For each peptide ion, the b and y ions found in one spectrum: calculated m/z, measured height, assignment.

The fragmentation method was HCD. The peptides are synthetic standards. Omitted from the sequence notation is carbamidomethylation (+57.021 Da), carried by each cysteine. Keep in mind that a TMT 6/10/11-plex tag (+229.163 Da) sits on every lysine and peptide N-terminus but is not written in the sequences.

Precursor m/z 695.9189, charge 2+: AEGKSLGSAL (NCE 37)
- 132.102 = 3 [y1]
- 203.139 = 3 [y2]
- 301.207 = 32 [b1]
- 347.193 = 2 [y4]
- 430.250 = 38 [b2]
- 452.787 = 7 [y7^2]
- 466.284 = 38 [b5^2]
- 487.271 = 5 [b3]
- 522.826 = 56 [b6^2]
- 551.337 = 47 [b7^2]
- 594.853 = 100 [b8^2]
- 630.372 = 73 [b9^2]
- 844.529 = 4 [b4]
- 904.567 = 4 [y7]
- 931.561 = 4 [b5]
- 961.588 = 22 [y8]
- 1044.645 = 3 [b6]
- 1090.631 = 17 [y9]

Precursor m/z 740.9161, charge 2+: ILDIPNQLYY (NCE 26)
- 182.081 = 2 [y1]
- 343.254 = 1 [b1]
- 345.145 = 21 [y2]
- 456.338 = 1 [b2]
- 458.229 = 1 [y3]
- 571.365 = 13 [b3]
- 684.449 = 100 [b4]
- 797.383 = 4 [y6]
- 895.545 = 11 [b6]
- 1023.604 = 31 [b7]
- 1136.688 = 29 [b8]

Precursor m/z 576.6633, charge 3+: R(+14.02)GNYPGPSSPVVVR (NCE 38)
- 175.119 = 96 [y1]
- 200.647 = 5 [b1^2]
- 229.158 = 5 [b2^2]
- 274.187 = 11 [y2]
- 285.192 = 20 [y5^2]
- 286.179 = 53 [b3^2]
- 328.708 = 3 [y6^2]
- 367.711 = 50 [b4^2]
- 373.256 = 24 [y3]
- 400.287 = 5 [b1]
- 416.237 = 32 [b5^2]
- 420.751 = 29 [y8^2]
- 444.748 = 77 [b6^2]
- 449.261 = 2 [y9^2]
- 457.308 = 4 [b2]
- 472.324 = 17 [y4]
- 493.274 = 6 [b7^2]
- 497.788 = 18 [y10^2]
- 536.790 = 23 [b8^2]
- 569.377 = 100 [y5]
- 579.319 = 3 [y11^2]
- 580.307 = 53 [b9^2]
- 628.833 = 6 [b10^2]
- 656.409 = 48 [y6]
- 678.367 = 35 [b11^2]
- 727.901 = 9 [b12^2]
- 734.415 = 47 [b4]
- 743.441 = 64 [y7]
- 777.435 = 5 [b13^2]
- 840.494 = 55 [y8]
- 888.489 = 36 [b6]
- 897.515 = 77 [y9]
- 994.568 = 37 [y10]
- 1159.606 = 3 [b9]

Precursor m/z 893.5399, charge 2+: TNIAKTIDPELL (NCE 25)
- 471.281 = 6 [y4]
- 544.347 = 1 [b6^2]
- 558.345 = 1 [b3]
- 600.889 = 4 [b7^2]
- 658.403 = 100 [b8^2]
- 771.451 = 9 [b10^2]
- 827.993 = 12 [b11^2]
- 1315.799 = 4 [b8]

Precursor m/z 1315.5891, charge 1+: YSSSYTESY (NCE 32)
- 269.113 = 3 [y2]
- 393.234 = 55 [b1]
- 480.266 = 44 [b2]
- 499.203 = 2 [y4]
- 567.298 = 49 [b3]
- 654.330 = 90 [b4]
- 817.393 = 75 [b5]
- 918.441 = 65 [b6]
- 1047.483 = 100 [b7]
- 1134.515 = 46 [b8]

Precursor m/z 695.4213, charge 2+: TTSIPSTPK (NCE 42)
- 331.218 = 25 [b1]
- 376.276 = 17 [y1]
- 432.266 = 24 [b2]
- 473.328 = 100 [y2]
- 519.298 = 89 [b3]
- 574.376 = 12 [y3]
- 632.382 = 35 [b4]
- 661.408 = 7 [y4]
- 729.434 = 1 [b5]
- 758.461 = 56 [y5]
- 816.466 = 5 [b6]
- 871.545 = 3 [y6]
- 917.514 = 4 [b7]
- 958.577 = 2 [y7]
- 1059.625 = 2 [y8]